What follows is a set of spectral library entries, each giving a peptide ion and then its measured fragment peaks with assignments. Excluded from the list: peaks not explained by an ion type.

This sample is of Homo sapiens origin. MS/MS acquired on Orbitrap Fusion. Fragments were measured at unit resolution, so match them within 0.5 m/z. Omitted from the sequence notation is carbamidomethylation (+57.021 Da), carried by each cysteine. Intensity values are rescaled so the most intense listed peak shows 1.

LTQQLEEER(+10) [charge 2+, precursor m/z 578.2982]
185.11/0.44 = y1
187.09/0.58 = a2
197.13/0.30 = b2-18
215.11/0.26 = b2
314.17/0.45 = y2
325.19/0.21 = b3-18
398.33/0.11 = y6-18(2+)
443.20/0.43 = y3
471.24/0.16 = b4
554.26/0.18 = y4-18
569.05/0.60 = p-18(2+)
572.24/0.65 = y4
573.21/0.19 = y4 iso1
685.31/1.00 = y5
686.32/0.38 = y5 iso1
795.35/0.30 = y6-18
796.32/0.40 = y6-17
797.30/0.16 = y6-17 iso1
813.39/0.90 = y6
814.39/0.43 = y6 iso1
923.43/0.18 = y7-18
924.42/0.45 = y7-17
925.41/0.22 = y7-17 iso1
941.45/0.64 = y7
942.40/0.41 = y7 iso1
1042.47/0.29 = y8
1043.46/0.21 = y8 iso1
Confidence: 0.99

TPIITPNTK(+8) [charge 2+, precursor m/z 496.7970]
137.13/1.00 = y1-18
155.06/0.81 = y1
171.06/0.53 = a2
199.09/0.44 = b2
234.15/0.48 = y4(2+)
256.09/0.15 = y2
312.18/0.19 = b3
370.17/0.13 = y3
446.29/0.20 = y8(2+)
467.27/0.94 = y4
468.25/0.20 = y4 iso1
550.26/0.13 = y5-18
568.32/0.48 = y5
569.23/0.13 = y5 iso1
681.38/0.49 = y6
682.42/0.18 = y6 iso1
794.40/0.29 = y7
795.43/0.10 = y7 iso1
Confidence: 0.99